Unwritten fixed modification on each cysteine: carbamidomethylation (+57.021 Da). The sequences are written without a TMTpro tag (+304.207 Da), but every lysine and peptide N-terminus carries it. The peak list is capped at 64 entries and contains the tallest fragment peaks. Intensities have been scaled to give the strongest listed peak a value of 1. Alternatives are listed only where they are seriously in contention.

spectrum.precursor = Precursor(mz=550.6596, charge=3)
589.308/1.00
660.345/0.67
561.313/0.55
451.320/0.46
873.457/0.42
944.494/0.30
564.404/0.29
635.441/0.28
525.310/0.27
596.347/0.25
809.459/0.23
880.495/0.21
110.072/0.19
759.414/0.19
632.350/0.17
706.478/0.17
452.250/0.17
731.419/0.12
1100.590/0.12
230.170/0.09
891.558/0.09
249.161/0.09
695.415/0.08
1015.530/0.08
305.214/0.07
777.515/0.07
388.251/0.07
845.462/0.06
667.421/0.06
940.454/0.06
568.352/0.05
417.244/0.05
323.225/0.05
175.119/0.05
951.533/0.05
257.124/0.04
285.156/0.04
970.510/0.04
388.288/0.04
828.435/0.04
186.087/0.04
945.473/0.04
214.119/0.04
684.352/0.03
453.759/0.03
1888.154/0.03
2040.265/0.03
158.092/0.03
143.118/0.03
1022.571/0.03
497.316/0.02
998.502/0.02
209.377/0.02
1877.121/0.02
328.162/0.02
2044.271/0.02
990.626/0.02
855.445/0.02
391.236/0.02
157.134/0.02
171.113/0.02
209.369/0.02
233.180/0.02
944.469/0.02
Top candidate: M(+15.99)HAVNAAALK
Confidence: 99%
Calculated monoisotopic mass: 1648.9580 Da; Precursor mass error: -0.6 ppm; Backbone bonds with an ion: 9 of 9; Protein: Spectrin beta chain, erythrocytic-like (LOC103067093, A0A9F2WA83); Location: 305-314; Organism: Python bivittatus; Precursor neutral mass: 1648.957 Da
Assigned peaks:
- y1, 451.320
- y2, 564.404
- y3, 635.441
- y4, 706.478
- y5, 777.515
- y6, 891.558
- y7, 990.626
- b1, 452.250
- b2, 589.308
- b3, 660.345
- b4, 759.414
- b5, 873.457
- b6, 944.494
- b7, 1015.530
- b2-64, 525.310
- b3-64, 596.347
- b4-64, 695.415
- b5-64, 809.459
- b5-18, 855.445
- b6-64, 880.495
- b7-64, 951.533
- b7-17, 998.502
- b8-64, 1022.571
- a2, 561.313
- a3, 632.350
- a4, 731.419
- a5, 845.462
- int(AV-28), 143.118
- int(NA-28), 158.092
- int(AV), 171.113
- int(NA), 186.087
- int(VN), 214.119
- int(NAA), 257.124
- int(AVN), 285.156
- int(NAAA), 328.162
- Imm-H, 110.072
- whole tag, 305.214

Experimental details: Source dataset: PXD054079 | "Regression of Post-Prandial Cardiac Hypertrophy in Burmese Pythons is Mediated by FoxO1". Species: Python bivittatus. Recorded for this sample: material: heart ventricle tissue; mixed: pooled feeding timepoints (TMT multiplex). Cleaved with trypsin. The peptides were measured on Q Exactive HF-X. Processing: isotope clusters collapsed and converted to charge 1; other peaks left as measured.